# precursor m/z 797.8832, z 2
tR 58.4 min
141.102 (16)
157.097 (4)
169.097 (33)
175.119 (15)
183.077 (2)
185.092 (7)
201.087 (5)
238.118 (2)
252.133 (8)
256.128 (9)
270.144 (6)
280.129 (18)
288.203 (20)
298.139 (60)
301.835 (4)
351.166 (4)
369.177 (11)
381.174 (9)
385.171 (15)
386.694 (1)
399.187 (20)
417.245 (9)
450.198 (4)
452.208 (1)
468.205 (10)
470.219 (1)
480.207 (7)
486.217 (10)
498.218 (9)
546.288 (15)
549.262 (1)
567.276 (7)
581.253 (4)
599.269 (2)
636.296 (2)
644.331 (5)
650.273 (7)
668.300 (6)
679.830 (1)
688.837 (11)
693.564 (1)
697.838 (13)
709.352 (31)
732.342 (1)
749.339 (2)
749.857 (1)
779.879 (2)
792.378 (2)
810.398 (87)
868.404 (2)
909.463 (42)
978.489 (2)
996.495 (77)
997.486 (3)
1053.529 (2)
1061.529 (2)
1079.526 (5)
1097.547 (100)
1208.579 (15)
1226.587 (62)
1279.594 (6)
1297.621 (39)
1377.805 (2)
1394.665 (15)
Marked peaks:
mz,ion
175.119,y1
288.203,y2
417.245,y3
546.288,y4
709.352,y5
810.398,y6
909.463,y7
996.495,y8
1097.547,y9
1226.587,y10
1297.621,y11
1394.665,y12
697.838,y12++
201.087,b2
298.139,b3
369.177,b4
498.218,b5
599.269,b6
792.378,y6-H2O
978.489,y8-H2O
1079.526,y9-H2O
1208.579,y10-H2O
688.837,y12-H2O++
183.077,b2-H2O
280.129,b3-H2O
351.166,b4-H2O
480.207,b5-H2O
581.253,b6-H2O
868.404,b9-H2O
270.144,a3
141.102,internal PA-CO
157.097,internal SP-CO
169.097,internal PA
185.092,internal SP
238.118,internal SPA-H2O
256.128,internal SPA
385.171,internal SPAE
399.187,internal PAET
486.217,internal PAETS
First choice: (+42.01)-ASPAETSVTYEELR, confident
Calculated mass: 1593.7522 Da
Precursor error: -0.2 ppm
Share of listed intensity explained: 90%
Cleavages seen: 12 of 13
Protein: Nap family protein (SMACR_02618, A0A8S9A0E1)
Location: 2-15
Order taken from the database: A1-S2

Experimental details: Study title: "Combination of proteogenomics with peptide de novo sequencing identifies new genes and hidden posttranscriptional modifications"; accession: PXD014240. Species: Sordaria macrospora. The sample: strain: R19027 (wild type); genotype: wild type; genome: PRJNA391581; material: mycelium; time: 7 days; medium: BMM liquid medium; method: trypsin digestion, pH 8. Enzymatic digestion was performed using trypsin.